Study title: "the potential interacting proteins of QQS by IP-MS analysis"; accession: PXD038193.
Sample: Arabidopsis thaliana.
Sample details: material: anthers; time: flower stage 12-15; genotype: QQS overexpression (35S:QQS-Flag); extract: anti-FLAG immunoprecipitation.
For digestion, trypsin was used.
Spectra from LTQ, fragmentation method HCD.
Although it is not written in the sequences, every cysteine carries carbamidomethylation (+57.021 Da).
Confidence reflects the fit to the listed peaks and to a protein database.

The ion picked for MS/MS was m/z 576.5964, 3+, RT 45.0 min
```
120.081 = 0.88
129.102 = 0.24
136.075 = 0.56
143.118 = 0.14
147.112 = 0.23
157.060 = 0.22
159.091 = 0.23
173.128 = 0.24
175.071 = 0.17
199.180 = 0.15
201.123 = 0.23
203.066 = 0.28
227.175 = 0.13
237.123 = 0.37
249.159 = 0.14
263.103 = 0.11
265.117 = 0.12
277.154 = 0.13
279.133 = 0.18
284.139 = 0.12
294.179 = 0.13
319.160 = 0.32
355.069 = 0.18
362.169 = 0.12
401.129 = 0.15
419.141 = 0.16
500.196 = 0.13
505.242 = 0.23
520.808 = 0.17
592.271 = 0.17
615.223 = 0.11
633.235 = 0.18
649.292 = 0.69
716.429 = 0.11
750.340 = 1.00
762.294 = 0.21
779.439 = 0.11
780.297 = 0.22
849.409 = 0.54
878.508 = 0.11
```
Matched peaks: 147.112 is y1; 319.160 is y3; 505.242 is y4; 592.271 is y5; 649.292 is y6; 750.340 is y7; 849.409 is y8; 203.066 is b2; 419.141 is b4; 633.235 is b6; 780.297 is b7; 129.102 is y1-H2O; 401.129 is b4-H2O; 500.196 is b5-H2O; 615.223 is b6-H2O; 762.294 is b7-H2O; 175.071 is a2; 173.128 is internal-TV-CO; 201.123 is internal-TV; 263.103 is internal-DF; 362.169 is internal-VDF; 120.081 is imm. F; 159.091 is imm. W
Putative peptide: SDDTVDFVVTGSWGDK
Confidence: 99%
Other candidates: none
Modified residues: none; Elemental formula: C75H110N18O29; Calculated monoisotopic mass: 1726.7686 Da; Mass error: -0.7 ppm; Bonds covered: 11 of 15; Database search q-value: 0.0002; Order not shown by the fragments: S1-D2, D3-T4, V5-D6, G14-D15